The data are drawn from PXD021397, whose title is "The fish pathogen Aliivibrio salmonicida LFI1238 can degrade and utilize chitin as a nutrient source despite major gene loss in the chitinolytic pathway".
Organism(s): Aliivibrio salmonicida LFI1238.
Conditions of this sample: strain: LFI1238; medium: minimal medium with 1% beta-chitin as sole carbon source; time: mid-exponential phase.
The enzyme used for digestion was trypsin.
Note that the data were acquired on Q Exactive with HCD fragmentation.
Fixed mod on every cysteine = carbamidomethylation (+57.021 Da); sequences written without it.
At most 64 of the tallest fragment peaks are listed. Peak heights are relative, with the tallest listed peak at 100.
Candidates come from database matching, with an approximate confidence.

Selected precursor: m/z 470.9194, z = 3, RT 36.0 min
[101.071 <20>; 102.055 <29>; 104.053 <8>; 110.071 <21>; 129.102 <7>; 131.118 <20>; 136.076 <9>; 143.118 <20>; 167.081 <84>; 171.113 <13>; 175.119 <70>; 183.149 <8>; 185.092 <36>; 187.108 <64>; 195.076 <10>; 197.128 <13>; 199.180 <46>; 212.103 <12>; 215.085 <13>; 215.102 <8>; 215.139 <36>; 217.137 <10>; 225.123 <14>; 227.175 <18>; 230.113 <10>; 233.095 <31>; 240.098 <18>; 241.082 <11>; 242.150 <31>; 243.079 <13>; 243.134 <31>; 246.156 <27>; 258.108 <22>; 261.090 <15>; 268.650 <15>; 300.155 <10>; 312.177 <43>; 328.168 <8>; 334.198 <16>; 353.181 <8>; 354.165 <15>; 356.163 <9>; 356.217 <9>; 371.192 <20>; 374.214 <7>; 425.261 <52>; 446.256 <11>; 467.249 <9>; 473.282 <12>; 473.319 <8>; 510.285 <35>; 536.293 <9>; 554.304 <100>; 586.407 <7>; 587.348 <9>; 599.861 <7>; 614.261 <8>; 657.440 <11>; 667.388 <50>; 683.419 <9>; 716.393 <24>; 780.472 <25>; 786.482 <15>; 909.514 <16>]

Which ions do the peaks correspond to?
- 554.304: y4
- 175.119: y1
- 425.261: y3
- 667.388: y5
- 199.180: int. LI-CO
- 312.177: y2
- 215.139: int. EL-CO
- 510.285: y8-H2O(2+)
- 243.134: int. EL
- 242.150: int. IQ
- 233.095: a2
- 102.055: a1
- 780.472: y6
- 258.108: int. QE
- 110.071: immonium H
- 371.192: int. IQE
- 101.071: immonium Q
- 240.098: int. QE-H2O
- 227.175: int. LI
- 334.198: y5(2+)
- 909.514: y7
- 261.090: b2
- 268.650: y4-H2O(2+)
- 225.123: int. EL-H2O
- 243.079: b2-H2O
- 446.256: y7-H2O(2+)
- 230.113: int. QE-CO
- 536.293: y4-H2O
- 356.217: int. ELI
- 356.163: b3-H2O
- 104.053: immonium M
- 353.181: int. IQE-H2O

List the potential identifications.
EMIQELIEIHR
How sure: 99%
Other contenders: none found
Apparently also in the isolation window: DVGIEIEAIAVRK/3 at m/z 471.61, with b2 215.102, y4 473.319, y5 586.407, y6 657.440, y7 786.482